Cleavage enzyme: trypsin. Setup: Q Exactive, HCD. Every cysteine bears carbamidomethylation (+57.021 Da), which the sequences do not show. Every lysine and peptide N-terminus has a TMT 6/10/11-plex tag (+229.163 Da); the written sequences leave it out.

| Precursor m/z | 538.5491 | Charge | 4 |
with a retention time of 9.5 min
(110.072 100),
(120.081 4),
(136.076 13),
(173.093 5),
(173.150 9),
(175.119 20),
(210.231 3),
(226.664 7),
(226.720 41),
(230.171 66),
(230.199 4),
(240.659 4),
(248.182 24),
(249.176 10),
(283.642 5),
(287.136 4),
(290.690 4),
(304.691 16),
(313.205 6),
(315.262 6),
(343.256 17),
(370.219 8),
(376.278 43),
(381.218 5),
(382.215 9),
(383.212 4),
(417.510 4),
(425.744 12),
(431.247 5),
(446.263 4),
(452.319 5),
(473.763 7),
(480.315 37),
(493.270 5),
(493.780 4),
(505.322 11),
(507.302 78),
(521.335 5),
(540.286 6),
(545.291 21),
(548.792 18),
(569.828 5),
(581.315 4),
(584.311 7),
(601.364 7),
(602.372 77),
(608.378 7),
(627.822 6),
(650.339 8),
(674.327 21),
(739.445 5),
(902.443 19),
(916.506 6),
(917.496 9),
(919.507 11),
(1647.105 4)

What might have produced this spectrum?
IHQQGGYTANLHPEK (probable)

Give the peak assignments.
| m/z | ion |
|---|---|
| 110.072 | imm(H) |
| 136.076 | imm(Y) |
| 173.093 | internal TA |
| 230.171 | whole tag |
| 240.659 | b2(2+) |
| 287.136 | internal TAN |
| 304.691 | b3(2+) |
| 315.262 | a1 |
| 343.256 | b1 |
| 370.219 | y4(2+) |
| 376.278 | y1 |
| 425.744 | b6(2+) |
| 452.319 | a2 |
| 480.315 | b2 |
| 505.322 | y2 |
| 548.792 | b8-H2O(2+) |
| 569.828 | y8(2+) |
| 584.311 | b9-H2O(2+) |
| 602.372 | y3 |
| 608.378 | b3 |
| 650.339 | b10(2+) |

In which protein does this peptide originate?
Protein transport protein SEC16B homolog (SEC16B, Q9FGK8), residues 954 to 968 (other genes whose proteins hold it: 5).